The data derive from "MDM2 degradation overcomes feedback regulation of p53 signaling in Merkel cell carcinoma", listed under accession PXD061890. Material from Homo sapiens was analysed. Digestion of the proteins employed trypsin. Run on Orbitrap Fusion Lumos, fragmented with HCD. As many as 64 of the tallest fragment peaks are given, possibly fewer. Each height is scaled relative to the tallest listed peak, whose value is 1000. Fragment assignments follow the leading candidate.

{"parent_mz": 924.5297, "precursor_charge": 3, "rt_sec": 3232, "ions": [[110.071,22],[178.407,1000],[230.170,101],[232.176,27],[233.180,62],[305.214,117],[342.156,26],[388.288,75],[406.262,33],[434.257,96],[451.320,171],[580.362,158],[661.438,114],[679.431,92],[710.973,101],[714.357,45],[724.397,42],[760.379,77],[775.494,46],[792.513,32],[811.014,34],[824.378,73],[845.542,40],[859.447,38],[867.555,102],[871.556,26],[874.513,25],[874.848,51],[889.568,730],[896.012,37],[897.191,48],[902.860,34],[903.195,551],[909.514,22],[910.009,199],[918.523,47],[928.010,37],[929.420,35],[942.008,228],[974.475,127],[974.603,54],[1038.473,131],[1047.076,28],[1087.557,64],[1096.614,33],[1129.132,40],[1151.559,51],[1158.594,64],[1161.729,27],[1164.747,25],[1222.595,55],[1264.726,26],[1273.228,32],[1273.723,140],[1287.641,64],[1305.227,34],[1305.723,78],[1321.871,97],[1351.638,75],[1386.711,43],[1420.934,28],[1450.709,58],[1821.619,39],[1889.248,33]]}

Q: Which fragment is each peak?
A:
  305.21 cleaved tag
  406.26 a1
  434.26 b1
  451.32 y1
  580.36 y2
  661.44 y6++
  679.43 y3
  710.97 y7++
  760.38 b4-CH4SO
  775.49 y8++
  792.51 y4
  811.01 y9++
  824.38 b4
  859.45 b5-CH4SO
  867.56 y10++
  871.56 y5-H2O
  889.57 y5
  903.20 precursor-CH4SO+++
  918.52 precursor-H2O+++
  942.01 b11++
  974.48 b6-CH4SO
  974.60 y12++
  1038.47 b6
  1047.08 b13++
  1087.56 b7-CH4SO
  1096.61 b14++
  1151.56 b7
  1158.59 b8-CH4SO
  1222.60 b8
  1287.64 b9-CH4SO
  1321.87 y6
  1351.64 b9
  1386.71 b10-CH4SO
  1420.93 y7
  1450.71 b10

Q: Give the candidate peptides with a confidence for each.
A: [+304.2071]-EM[+15.9949]QDVDLAEVK[+304.2071]PLVEK[+304.2071] [confident, 99%]

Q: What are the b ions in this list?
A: b1, b4, b6, b7, b8, b9, b10, b11, b13 and b14.